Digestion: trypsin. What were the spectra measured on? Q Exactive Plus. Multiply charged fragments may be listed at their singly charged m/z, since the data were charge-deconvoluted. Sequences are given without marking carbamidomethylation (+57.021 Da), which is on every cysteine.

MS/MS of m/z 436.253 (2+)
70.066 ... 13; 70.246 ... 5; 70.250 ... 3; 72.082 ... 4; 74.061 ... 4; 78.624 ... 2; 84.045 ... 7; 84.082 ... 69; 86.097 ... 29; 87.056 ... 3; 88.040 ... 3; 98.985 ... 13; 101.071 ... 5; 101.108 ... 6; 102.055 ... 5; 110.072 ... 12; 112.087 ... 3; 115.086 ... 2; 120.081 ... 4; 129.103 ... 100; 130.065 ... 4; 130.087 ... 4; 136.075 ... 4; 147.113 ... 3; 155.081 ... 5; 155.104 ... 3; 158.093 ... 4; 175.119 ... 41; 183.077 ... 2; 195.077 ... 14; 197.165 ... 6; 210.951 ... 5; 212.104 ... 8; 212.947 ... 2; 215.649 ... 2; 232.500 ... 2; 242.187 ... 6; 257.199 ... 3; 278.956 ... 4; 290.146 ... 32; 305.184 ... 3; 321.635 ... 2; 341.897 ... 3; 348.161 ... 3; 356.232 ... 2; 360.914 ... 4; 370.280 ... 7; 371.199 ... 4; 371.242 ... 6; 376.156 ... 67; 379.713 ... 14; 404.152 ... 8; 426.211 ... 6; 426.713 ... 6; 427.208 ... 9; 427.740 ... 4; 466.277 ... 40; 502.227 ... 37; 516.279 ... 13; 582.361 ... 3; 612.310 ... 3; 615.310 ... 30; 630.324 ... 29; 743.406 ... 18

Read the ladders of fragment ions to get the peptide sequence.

The precursor ion (m/z 436.253, charge 2+) has a neutral mass of 870.491 Da.

In the y series, reading runs from the C-terminus and begins at water plus a proton (19.018):
y1 175.119: +156.101 = R
y2 290.146: +115.027 = D
y4 502.227: +212.081 = a gap, perhaps D + P
y5 615.310: +113.083 = L/I
y6 743.406: +128.096 = K
Beyond the last y ion, up to the whole peptide (MH+): 128.09 = K

Stepping through the b ions from the N-terminus, beginning from a proton (1.007):
b2 257.199: +256.192 = possibly K + K
b3 370.280: +113.081 = L/I
b5 582.361: +212.081 = a gap, perhaps D + P
End of the b ladder to MH+ - H2O: 271.13 = a gap, perhaps D + R

Together the steps give KKL<212.081>DR, with each open stretch written as its mass. Read L as L or I.

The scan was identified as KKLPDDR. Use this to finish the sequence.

Gap 212.081 -> PD (212.080)
Whole peptide: calculated 870.492 Da, measured 870.491.

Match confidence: 0.98
Identified fragments:
84.082,immonium K-17
175.119,y1
502.227,y4
290.146,y2
615.310,y5
86.097,immonium L/I
743.406,y6
70.066,immonium P
370.280,b3
101.108,a1
158.093,y1-17
427.740,precursor-17(2+)
112.087,immonium R-17
257.199,b2
88.040,immonium D
582.361,b5